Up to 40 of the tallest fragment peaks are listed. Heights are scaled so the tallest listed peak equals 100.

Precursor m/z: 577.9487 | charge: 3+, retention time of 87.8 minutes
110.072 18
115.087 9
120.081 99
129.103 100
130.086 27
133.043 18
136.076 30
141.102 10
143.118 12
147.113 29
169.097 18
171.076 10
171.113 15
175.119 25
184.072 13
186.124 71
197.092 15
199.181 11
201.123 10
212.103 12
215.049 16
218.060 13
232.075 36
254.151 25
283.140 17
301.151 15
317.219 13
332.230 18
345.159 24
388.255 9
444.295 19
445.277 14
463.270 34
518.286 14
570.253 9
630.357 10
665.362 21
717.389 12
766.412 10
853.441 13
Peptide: AC(cam)LIGC(cam)GFSTGYGAAVK (prob. 99%)
Mods: carbamidomethylation on C2 and carbamidomethylation on C6
Molecular formula: C75H118N20O23S2
Calculated monoisotopic mass: 1730.8120 Da
Precursor error: +7.1 ppm
From protein: All-trans-retinol dehydrogenase [NAD(+)] ADH7 (Adh7, Q64437)
Location: 169-185
Measured neutral mass: 1730.824 Da
Residues whose order the peaks leave open: A1-C2, I4-F8, G11-Y12, A15-V16
Assigned peaks: 147.113 = y1, 317.219 = y3, 388.255 = y4, 445.277 = y5, 665.362 = y7, 766.412 = y8, 853.441 = y9, 232.075 = b2, 345.159 = b3, 129.103 = y1-H2O, 130.086 = y1-NH3, 120.081 = imm(F), 133.043 = imm(C(cam)), 136.076 = imm(Y)

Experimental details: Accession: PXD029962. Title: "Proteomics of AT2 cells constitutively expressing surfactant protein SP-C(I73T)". The sample analysed here came from Mus musculus. The sample: strain: C57BL/6J; material: isolated lung alveolar type 2 cells; genotype: wild type (WT/CreERT). The digest was prepared with trypsin. The spectra come from Q Exactive HF, and fragmentation was by HCD.